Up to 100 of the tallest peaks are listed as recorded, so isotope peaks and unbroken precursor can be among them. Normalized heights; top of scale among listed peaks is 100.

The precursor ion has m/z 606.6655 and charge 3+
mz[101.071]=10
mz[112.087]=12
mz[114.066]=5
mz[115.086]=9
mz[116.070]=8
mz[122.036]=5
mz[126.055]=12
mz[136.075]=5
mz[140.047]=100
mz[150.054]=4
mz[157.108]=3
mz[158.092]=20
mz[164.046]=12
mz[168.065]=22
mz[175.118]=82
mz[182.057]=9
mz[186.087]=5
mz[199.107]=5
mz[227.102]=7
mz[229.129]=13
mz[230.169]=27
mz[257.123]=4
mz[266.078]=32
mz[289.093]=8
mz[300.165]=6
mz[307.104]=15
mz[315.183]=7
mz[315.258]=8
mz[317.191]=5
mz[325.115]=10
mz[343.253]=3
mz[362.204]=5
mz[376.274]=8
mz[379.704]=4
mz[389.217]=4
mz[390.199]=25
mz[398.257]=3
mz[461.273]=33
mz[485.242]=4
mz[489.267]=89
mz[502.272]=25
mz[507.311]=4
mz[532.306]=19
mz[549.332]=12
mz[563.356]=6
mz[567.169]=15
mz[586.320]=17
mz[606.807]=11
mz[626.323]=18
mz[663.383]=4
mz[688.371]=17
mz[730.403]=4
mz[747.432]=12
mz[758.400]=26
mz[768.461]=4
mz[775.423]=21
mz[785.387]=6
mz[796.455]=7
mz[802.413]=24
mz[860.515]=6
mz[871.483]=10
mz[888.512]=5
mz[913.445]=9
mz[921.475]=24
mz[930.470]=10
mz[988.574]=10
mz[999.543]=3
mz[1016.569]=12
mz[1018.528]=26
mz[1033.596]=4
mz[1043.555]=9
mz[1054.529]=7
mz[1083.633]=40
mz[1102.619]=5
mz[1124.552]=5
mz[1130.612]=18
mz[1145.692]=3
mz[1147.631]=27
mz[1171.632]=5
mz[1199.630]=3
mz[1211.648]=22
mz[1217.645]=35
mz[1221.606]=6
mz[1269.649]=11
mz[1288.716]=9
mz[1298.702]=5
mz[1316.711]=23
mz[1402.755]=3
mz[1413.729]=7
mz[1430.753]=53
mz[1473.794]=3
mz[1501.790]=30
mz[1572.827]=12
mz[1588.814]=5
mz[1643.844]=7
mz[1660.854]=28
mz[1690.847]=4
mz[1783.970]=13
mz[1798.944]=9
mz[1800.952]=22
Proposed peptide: (tmt)-YRPELQNSVNAAAR, probability 0.99
Modifications: a TMT 6/10/11-plex tag on the N-terminus
Elemental formula: C75[13C]4H129N24[15N]O24
Calculated mass: 1816.9747 Da
Protein match: Uncharacterized protein (NEMVEDRAFT_v1g238805, A7RJU3)
Precursor neutral mass: 1816.975 Da
Order not shown by the fragments: Y1-R2, P3-E4
Fragment annotation: [(175.118, "y1 +R"), (317.191, "y3 +AA"), (502.272, "y5 +NA"), (688.371, "y7 +SV"), (802.413, "y8 +N"), (930.470, "y9 +Q"), (1043.555, "y10 +L"), (1269.649, "y12 +PE"), (549.332, "b2 +(tmt)-YR"), (775.423, "b4 +PE"), (888.512, "b5 +L"), (1016.569, "b6 +Q"), (1130.612, "b7 +N"), (1217.645, "b8 +S"), (1316.711, "b9 +V"), (1430.753, "b10 +N"), (1501.790, "b11 +A"), (1572.827, "b12 +A"), (157.108, "y1-H2O"), (158.092, "y1-NH3"), (229.129, "y2-NH3"), (300.165, "y3-NH3"), (485.242, "y5-NH3"), (785.387, "y8-NH3"), (913.445, "y9-NH3"), (626.323, "y12-H2O^2"), (532.306, "b2-NH3"), (315.183, "b3-NH3^2"), (758.400, "b4-NH3"), (379.704, "b4-NH3^2"), (871.483, "b5-NH3"), (999.543, "b6-NH3"), (1199.630, "b8-H2O"), (1298.702, "b9-H2O"), (1413.729, "b10-NH3"), (747.432, "a4"), (860.515, "a5"), (988.574, "a6"), (1102.619, "a7"), (1288.716, "a9"), (1402.755, "a10"), (1473.794, "a11"), (186.087, "int NA"), (199.107, "int PE-CO"), (227.102, "int PE"), (257.123, "int NAA"), (101.071, "imm Q"), (112.087, "imm R-NH3"), (136.075, "imm Y"), (230.169, "cleaved tag")]

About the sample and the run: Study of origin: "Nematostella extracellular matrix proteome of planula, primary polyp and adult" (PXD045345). Sample origin: Nematostella vectensis. The sample: material: decellularized mesoglea (extracellular matrix). The digesting enzyme was trypsin. The mass spectrometer was Q Exactive.